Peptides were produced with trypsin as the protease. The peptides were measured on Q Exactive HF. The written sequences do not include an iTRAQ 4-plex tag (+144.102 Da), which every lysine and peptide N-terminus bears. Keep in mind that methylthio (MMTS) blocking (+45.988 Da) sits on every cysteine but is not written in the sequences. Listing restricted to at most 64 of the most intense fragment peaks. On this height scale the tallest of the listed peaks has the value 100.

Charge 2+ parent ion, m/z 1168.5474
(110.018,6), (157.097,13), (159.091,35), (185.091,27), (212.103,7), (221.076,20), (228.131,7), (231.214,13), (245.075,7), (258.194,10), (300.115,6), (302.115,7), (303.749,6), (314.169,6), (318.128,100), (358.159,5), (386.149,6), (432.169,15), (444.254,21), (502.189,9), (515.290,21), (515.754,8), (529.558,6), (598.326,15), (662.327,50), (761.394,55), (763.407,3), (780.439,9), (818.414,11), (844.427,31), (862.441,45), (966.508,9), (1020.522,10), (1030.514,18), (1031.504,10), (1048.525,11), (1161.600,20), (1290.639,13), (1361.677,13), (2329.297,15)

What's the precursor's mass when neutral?
Applying (m/z − 1.00728) × 2 yields 2335.080 Da.

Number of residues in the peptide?
The peptide has 19 residues.

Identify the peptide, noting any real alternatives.
- LADAM[Oxidation]VTWIEAWDELNPSD [confident, 99%]

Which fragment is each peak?
| m/z | ion |
|---|---|
| 318.128 | y3 |
| 761.394 | b6 |
| 662.327 | b5 |
| 862.441 | b7 |
| 159.091 | Imm-W |
| 844.427 | b7-H2O |
| 185.091 | int(PS) |
| 515.290 | b4 |
| 444.254 | b3 |
| 1161.600 | b9 |
| 221.076 | y2 |
| 1030.514 | b8-H2O |
| 432.169 | y4 |
| 598.326 | b5-CH4SO |
| 1290.639 | b10 |
| 1361.677 | b11 |
| 157.097 | int(PS-CO) |
| 1048.525 | b8 |
| 1020.522 | a8 |
| 258.194 | b1 |
| 502.189 | int(EAWD) |
| 212.103 | int(NP) |
| 228.131 | int(LN) |
| 245.075 | int(DE) |
| 314.169 | int(IEA) |
| 300.115 | y3-H2O |
| 358.159 | int(DEL) |

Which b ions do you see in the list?
b1, b3, b4, b5, b6, b7, b8, b9, b10 and b11.